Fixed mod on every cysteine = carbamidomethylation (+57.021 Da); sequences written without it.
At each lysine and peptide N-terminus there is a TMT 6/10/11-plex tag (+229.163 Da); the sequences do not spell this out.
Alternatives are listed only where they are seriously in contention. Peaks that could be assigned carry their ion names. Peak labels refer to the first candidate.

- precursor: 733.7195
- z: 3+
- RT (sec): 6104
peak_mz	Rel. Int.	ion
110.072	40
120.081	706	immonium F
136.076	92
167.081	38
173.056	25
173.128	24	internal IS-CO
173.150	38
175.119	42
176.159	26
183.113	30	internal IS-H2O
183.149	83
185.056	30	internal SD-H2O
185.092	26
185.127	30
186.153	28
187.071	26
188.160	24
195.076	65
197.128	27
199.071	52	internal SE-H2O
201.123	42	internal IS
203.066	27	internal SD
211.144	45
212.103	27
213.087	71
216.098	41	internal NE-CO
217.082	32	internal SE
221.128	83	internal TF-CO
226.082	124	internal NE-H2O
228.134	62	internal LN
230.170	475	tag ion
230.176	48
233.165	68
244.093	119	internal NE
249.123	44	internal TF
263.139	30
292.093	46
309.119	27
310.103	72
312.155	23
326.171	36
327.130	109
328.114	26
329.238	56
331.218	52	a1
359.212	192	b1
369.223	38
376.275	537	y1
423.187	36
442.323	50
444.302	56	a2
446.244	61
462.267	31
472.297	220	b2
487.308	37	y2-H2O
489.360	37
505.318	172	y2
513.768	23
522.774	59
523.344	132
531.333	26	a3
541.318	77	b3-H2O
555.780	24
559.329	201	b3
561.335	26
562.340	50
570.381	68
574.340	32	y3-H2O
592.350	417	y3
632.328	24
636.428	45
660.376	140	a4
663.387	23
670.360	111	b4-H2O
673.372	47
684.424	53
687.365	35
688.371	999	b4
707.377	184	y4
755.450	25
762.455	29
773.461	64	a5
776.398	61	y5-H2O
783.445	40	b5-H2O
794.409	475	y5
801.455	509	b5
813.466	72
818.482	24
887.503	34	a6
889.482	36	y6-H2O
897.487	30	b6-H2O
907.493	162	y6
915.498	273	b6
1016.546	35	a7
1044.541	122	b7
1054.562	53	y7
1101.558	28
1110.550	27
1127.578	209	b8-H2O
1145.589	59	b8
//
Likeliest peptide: EISELNETFLSDSEK, probability 0.99
Mods: only the fixed ones; Elemental formula: C90[13C]8H157N19[15N]2O35; Monoisotopic mass: 2198.1360 Da; Matched intensity: 76%; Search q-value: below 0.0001; Precursor neutral mass: 2198.137 Da

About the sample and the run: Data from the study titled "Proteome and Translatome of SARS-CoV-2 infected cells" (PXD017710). The specimen is from Homo sapiens. Experimental condition: run type: fraction series; material: cells; fraction: 2. Enzymatic digestion was performed using trypsin. Acquisition: HCD on Q Exactive HF.